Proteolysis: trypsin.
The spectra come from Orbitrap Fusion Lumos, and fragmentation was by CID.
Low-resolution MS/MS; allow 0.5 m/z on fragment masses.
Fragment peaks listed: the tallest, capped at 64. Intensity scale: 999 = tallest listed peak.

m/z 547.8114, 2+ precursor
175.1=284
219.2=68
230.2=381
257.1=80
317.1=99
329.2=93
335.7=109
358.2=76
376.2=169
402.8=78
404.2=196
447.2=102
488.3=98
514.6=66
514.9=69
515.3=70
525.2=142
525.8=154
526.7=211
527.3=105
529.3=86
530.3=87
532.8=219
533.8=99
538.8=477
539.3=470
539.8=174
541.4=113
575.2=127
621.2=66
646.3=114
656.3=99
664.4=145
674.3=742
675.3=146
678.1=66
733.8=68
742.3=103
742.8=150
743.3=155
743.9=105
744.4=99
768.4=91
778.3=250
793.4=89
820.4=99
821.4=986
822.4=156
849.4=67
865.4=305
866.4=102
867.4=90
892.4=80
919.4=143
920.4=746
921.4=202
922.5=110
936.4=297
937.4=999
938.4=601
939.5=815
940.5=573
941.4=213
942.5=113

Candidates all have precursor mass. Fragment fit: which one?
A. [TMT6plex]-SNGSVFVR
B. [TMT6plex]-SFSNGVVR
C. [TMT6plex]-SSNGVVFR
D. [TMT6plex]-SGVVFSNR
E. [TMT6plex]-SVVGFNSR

Candidate A.

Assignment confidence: 99%
Ions assigned:
- y1, 175.1
- y2-NH3, 257.1
- b1, 317.1
- y3-NH3, 404.2
- b3, 488.3
- prec-H2O++, 538.8
- b4, 575.2
- y6-H2O or a5, 646.3
- b5-H2O, 656.3
- y6, 664.4
- b5, 674.3
- b5 iso1, 675.3
- y7, 778.3
- a6, 793.4
- b6, 821.4
- b6 iso1, 822.4
- a7, 892.4
- b7, 920.4
- b7 iso1, 921.4